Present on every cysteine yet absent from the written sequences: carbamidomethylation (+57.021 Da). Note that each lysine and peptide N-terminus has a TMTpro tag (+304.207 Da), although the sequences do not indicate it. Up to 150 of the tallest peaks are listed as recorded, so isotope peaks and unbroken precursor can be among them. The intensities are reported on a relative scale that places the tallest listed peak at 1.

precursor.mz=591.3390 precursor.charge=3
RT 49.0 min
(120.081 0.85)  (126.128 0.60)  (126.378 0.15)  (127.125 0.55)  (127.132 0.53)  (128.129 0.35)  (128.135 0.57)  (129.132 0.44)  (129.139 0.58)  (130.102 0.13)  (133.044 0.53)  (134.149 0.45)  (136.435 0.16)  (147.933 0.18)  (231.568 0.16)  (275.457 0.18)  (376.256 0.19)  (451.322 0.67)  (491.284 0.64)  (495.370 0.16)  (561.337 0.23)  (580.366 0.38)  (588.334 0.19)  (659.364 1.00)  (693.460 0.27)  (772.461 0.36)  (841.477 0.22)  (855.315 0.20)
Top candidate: ADPALCFLEK
Reliability: almost certain
Modified residues: only the fixed ones | Error: +6.6 ppm | Matched intensity: 84% | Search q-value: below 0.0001
Labelled peaks: 451.322 = y1, 580.366 = y2, 693.460 = y3, 376.256 = b1, 491.284 = b2, 588.334 = b3, 659.364 = b4, 772.461 = b5, 120.081 = F immonium, 133.044 = C(cam) immonium, 126.128 = reporter, 127.125 = reporter, 127.132 = reporter, 128.129 = reporter, 128.135 = reporter, 129.132 = reporter, 129.139 = reporter, 134.149 = reporter

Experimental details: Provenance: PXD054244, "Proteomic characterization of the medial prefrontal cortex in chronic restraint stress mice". The sample comes from Mus musculus. Experimental condition: material: medial prefrontal cortex. Peptides were produced with trypsin as the protease. Acquisition instrument: Orbitrap Fusion Lumos.